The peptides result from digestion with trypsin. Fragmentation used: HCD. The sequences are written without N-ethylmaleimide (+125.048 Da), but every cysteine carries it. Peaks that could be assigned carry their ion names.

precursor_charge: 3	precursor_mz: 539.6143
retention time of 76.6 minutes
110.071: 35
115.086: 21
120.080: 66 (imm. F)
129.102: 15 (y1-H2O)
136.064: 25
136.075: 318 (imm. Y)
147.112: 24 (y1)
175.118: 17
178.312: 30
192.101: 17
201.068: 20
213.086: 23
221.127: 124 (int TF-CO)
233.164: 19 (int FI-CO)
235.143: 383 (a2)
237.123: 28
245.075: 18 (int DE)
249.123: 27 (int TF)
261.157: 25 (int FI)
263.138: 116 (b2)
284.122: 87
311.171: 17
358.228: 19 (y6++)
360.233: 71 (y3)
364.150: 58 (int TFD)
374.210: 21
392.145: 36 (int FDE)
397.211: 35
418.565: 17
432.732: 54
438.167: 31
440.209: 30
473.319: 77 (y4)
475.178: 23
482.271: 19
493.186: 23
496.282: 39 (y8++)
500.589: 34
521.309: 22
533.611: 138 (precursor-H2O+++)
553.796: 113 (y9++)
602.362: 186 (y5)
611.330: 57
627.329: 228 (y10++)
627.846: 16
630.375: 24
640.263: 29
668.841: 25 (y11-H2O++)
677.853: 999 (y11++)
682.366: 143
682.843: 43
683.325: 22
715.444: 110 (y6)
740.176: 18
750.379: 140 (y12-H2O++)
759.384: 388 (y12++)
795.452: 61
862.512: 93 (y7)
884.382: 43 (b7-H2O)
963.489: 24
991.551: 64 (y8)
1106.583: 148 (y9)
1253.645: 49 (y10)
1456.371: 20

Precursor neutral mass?
The m/z less the proton mass (1.00728), all multiplied by 3, is 1615.821 Da.

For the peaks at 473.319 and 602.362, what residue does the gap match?
That is a gap of 129.043, so it matches glutamate (E) (residue mass 129.043).

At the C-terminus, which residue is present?
Lysine (K)

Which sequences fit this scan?
1) VYTFDEFIELGRK, 99%

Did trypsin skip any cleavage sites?
Yes, 1: after R12.

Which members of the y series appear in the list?
y1, y3, y4, y5, y6, y7, y8, y9, y10, y11 and y12.

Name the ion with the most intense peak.
The ion at m/z 677.853 is y11++, corresponding to the last 11 residues (TFDEFIELGRK), charge 2+.